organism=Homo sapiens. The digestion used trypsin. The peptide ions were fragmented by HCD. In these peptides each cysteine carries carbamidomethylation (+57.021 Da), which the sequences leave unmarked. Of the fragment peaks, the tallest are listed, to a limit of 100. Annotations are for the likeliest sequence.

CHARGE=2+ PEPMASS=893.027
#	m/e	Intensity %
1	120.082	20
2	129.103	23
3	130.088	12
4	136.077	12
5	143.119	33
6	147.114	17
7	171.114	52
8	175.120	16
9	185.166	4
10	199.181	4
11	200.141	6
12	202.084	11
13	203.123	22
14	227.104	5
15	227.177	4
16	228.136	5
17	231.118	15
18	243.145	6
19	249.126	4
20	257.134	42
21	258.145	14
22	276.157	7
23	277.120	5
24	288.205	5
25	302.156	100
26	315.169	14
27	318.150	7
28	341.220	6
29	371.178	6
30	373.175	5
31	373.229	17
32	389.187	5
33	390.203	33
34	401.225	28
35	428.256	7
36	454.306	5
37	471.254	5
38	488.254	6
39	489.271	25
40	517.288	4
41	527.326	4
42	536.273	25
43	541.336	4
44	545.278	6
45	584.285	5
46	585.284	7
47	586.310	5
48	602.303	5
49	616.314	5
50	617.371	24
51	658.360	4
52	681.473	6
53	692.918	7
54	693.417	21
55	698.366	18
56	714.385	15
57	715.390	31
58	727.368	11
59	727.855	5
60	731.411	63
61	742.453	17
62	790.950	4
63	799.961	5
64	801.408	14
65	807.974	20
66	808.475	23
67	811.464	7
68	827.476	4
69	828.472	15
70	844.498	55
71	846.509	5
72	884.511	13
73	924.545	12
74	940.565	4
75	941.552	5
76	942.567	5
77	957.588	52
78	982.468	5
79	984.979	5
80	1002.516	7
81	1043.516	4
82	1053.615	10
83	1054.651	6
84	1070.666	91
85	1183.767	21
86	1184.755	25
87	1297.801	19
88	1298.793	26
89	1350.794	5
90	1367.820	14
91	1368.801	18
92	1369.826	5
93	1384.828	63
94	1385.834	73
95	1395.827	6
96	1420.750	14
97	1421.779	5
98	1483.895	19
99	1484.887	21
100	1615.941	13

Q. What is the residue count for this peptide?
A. Its length is 16 residues.

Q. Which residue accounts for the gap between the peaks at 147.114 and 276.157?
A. The gap comes to 129.043. The residue that fits is glutamate (E), residue mass 129.043.

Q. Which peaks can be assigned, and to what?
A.
- y1, 147.114
- y2, 276.157
- y3, 390.203
- y4, 489.271
- y5, 617.371
- y6, 731.411
- y7, 844.498
- y8, 957.588
- y9, 1070.666
- y11, 1297.801
- y12, 1384.828
- y12(2+), 692.918
- y13, 1483.895
- y13(2+), 742.453
- y14(2+), 807.974
- b2, 171.114
- b3, 302.156
- b4, 401.225
- b5, 488.254
- b6, 602.303
- b7, 715.390
- b8, 828.472
- b9, 941.552
- b10, 1054.651
- y1-18, 129.103
- y1-17, 130.088
- y2-18, 258.145
- y3-17, 373.175
- y6-17, 714.385
- y7-17, 827.476
- y8-17, 940.565
- y9-17(2+), 527.326
- b6-18, 584.285
- b7-17, 698.366
- b15-17(2+), 811.464
- a2, 143.119
- a4, 373.229
- prec-17(2+), 884.511
- internal IL-28, 199.181
- internal NI-28, 200.141
- internal SN, 202.084
- internal VM-28, 203.123
- internal IL, 227.177
- internal NI, 228.136
- internal VM, 231.118
- internal NK, 243.145
- internal SNI, 315.169
- internal MVS, 318.150
- internal NIL, 341.220
- internal SNIL, 428.256
- internal NILL, 454.306
- y14(2+)+i, 808.475
- y12+i, 1385.834
- y13+i, 1484.887

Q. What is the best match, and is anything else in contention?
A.
1. AVMVSNILLINKVNEK (very high)

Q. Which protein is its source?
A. Guanine deaminase (GDA, Q9Y2T3), residues 346 to 361.